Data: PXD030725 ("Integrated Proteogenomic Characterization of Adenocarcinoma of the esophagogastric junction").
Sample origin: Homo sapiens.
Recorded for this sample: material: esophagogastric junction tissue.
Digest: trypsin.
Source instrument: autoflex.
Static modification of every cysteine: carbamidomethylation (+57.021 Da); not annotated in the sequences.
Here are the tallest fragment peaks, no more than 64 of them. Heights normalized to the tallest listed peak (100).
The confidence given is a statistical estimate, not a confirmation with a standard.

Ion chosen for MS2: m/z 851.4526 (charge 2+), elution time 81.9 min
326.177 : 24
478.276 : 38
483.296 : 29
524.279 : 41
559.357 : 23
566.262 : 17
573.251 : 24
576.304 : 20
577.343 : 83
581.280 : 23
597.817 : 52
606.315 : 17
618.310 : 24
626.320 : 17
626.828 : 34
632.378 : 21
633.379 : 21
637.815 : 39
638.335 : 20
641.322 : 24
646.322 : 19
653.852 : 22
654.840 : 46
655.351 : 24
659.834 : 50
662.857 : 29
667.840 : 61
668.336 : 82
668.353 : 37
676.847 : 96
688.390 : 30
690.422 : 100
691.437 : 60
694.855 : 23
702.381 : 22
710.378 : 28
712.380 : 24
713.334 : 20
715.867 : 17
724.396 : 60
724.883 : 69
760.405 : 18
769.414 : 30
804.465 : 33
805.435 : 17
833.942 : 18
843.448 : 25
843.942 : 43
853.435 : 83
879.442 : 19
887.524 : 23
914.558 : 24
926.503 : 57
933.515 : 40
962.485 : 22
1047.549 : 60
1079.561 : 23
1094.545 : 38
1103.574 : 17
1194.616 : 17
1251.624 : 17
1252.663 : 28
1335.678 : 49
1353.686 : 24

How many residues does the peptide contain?
A total of 15 residues.

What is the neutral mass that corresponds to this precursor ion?
1700.891 Da. Working: subtract the proton mass 1.00728 from the m/z, then multiply by 2.

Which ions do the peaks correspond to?
655.351 [y6] | 478.276 [b4] | 577.343 [b5] | 690.422 [b6] | 804.465 [b7] | 933.515 [b8] | 1047.549 [b9] | 524.279 [b9^2] | 1194.616 [b10] | 597.817 [b10^2] | 1251.624 [b11] | 626.320 [b11^2] | 676.847 [b12^2] | 1335.678 [b12-NH3] | 667.840 [b12-H2O^2] | 668.336 [b12-NH3^2] | 724.396 [b13-H2O^2] | 724.883 [b13-NH3^2] | 760.405 [b14-NH3^2]

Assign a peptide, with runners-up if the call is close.
#1 HLLNVINENFGTLAF | 99%

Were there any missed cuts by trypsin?
Missed sites: 0.

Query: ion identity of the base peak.
For m/z 690.422, the assignment is b6: the first 6 residues (HLLNVI), charge 1+.